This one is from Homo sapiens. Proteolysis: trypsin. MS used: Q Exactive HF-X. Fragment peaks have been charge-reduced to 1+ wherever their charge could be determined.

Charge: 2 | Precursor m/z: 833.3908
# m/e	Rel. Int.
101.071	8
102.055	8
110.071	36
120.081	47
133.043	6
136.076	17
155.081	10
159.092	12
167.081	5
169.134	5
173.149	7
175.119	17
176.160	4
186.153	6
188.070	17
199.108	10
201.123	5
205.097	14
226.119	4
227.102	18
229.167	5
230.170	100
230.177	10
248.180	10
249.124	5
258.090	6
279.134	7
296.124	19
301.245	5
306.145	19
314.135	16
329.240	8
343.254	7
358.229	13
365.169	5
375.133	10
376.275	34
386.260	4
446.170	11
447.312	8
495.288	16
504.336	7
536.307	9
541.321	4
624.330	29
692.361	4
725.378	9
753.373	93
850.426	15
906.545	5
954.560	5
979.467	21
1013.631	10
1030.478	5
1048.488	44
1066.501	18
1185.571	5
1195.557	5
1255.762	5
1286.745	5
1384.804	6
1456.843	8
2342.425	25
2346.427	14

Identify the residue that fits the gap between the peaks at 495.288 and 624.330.
The residue matching the gap of 129.042 is glutamate (E), residue mass 129.043.

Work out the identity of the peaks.
101.071 -> immonium Q, 102.055 -> immonium E, 110.071 -> immonium H, 120.081 -> immonium F, 159.092 -> immonium W, 199.108 -> internal-EP-28, 205.097 -> y1, 227.102 -> internal-EP, 230.170 -> cleaved tag, 249.124 -> internal-FT, 296.124 -> internal-PES-18, 306.145 -> y2, 314.135 -> internal-PES, 358.229 -> b1, 495.288 -> b2, 624.330 -> b3, 725.378 -> a4, 753.373 -> b4, 850.426 -> b5, 979.467 -> b6, 1048.488 -> b7-18, 1066.501 -> b7, 1195.557 -> b8-18

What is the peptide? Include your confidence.
[+229.1629]-QHEEPESFFTW (prob. 99%)